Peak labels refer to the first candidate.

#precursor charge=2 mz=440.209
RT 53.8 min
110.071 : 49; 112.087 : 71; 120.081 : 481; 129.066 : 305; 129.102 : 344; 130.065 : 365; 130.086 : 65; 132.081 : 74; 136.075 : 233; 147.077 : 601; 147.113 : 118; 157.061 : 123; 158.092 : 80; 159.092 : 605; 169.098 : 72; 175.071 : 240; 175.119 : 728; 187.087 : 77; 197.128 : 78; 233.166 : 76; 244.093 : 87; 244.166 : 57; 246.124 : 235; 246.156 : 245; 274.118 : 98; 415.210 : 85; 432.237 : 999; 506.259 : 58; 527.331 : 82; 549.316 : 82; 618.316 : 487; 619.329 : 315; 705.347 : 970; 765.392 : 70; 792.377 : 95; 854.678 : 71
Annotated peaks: 112.087 (imm. R-NH3), 147.077 (a_2), 157.061 (b_2-H2O), 158.092 (y_1-NH3), 159.092 (imm. W), 175.071 (b_2), 175.119 (y_1), 244.093 (b_3-H2O), 246.124 (int. SW-CO), 246.156 (y_2), 274.118 (int. SW), 415.210 (y_3-NH3), 432.237 (y_3), 618.316 (y_4), 705.347 (y_5), 792.377 (y_6)
What it could be:
- SSSWWAR: 99%
Cleavages seen: 6 of 6
Protein's organism: Solanum lycopersicum
Precursor neutral mass: 878.403 Da

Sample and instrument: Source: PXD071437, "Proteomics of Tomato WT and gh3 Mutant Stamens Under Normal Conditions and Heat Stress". In terms of species, the sample is from Solanum lycopersicum. The proteins had been digested by trypsin. Analysis was carried out on Q Exactive.